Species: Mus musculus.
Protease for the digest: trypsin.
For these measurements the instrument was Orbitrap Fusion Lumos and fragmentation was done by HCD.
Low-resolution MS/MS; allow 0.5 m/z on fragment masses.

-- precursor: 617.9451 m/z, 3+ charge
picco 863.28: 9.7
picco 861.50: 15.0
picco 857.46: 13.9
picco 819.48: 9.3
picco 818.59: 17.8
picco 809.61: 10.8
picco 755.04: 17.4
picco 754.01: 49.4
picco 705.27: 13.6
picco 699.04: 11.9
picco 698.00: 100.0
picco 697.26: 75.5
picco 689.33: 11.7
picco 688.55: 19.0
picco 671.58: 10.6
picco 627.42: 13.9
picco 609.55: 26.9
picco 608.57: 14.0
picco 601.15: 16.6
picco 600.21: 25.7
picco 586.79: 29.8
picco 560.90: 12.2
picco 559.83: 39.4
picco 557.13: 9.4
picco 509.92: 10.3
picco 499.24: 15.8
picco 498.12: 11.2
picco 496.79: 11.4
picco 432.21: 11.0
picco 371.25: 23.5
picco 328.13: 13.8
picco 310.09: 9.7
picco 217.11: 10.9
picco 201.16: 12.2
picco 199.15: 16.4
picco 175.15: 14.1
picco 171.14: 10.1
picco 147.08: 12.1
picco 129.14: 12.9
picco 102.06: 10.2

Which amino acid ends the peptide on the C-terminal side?
That is arginine (R).

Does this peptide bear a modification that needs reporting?
Yes, modified as follows: carbamidomethylation on C5 and carbamidomethylation on C8.

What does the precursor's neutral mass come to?
That works out to 1850.813 Da: (m/z − 1.00728) × 3.

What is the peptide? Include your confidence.
ESELC(cam)DTC(cam)TEKQPVR
P(correct): 0.99

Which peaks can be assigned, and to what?
mz,ion
697.26,y11++
754.01,y12++
559.83,y9++
371.25,y3
818.59,y13++
199.15,b2-H2O
499.24,y4
175.15,y1
857.46,y7
627.42,y5
328.13,b3-H2O
498.12,b8++
217.11,b2
102.06,a1

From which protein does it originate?
NACHT, LRR and PYD domains-containing protein 4C (Nlrp4c, Q3TKR3), residues 243 to 257.

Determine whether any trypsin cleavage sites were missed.
The sequence shows 1: after K11.

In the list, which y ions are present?
y1, y3, y4, y5, y7, y9, y11, y12 and y13.